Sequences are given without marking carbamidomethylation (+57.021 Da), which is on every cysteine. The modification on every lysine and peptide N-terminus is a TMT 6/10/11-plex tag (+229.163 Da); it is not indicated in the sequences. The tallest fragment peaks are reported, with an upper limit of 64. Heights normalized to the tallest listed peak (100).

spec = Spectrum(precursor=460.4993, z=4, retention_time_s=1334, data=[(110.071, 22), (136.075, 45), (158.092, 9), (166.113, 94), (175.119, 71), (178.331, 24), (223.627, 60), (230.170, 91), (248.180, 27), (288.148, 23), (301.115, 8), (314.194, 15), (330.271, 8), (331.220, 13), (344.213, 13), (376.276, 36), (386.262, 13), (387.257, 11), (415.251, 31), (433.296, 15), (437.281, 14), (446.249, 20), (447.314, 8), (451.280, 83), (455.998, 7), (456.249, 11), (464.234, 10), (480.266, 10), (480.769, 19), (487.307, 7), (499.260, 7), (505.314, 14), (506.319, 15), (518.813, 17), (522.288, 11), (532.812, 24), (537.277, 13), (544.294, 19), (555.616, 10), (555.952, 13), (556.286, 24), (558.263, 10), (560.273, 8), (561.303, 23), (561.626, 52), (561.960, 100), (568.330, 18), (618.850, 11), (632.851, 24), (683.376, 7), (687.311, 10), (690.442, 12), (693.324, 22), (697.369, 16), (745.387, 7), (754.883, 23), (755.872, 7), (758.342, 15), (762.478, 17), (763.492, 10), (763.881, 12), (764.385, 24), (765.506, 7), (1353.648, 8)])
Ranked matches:
  NAEKYAEEDRR (secure)
Modifications: only the fixed ones | Chemical formula: C72[13C]8H129N21[15N]2O26 | Theoretical neutral mass: 1837.9688 Da | Mass error: -0.4 ppm | Cleavages seen: 10 of 10 | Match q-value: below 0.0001 | Residues whose order the peaks leave open: none
Ion assignments: imm. Y = 136.075 | y1-NH3 = 158.092 | y2++ = 166.113 | y1 = 175.119 | y3++ = 223.627 | tag ion = 230.170 | y4++ = 288.148 | y2-NH3 = 314.194 | y2 = 331.220 | b1 = 344.213 | a2 = 387.257 | b2 = 415.251 | y3 = 446.249 | b4++ = 451.280 | precursor-H2O++++ = 455.998 | precursor-NH3++++ = 456.249 | internal EK = 487.307 | y10+++ = 499.260 | b5++ = 532.812 | b3 = 544.294 | y4-NH3 = 558.263 | b6++ = 568.330 | b7++ = 632.851 | y5-NH3 = 687.311 | b8++ = 697.369 | b9++ = 754.883 | y6-NH3 = 758.342

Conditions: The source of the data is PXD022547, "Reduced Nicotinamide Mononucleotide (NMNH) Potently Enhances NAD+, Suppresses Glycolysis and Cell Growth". Sample from Homo sapiens. Protease: trypsin. Fragment spectra were generated by HCD and measured on Orbitrap Fusion Lumos.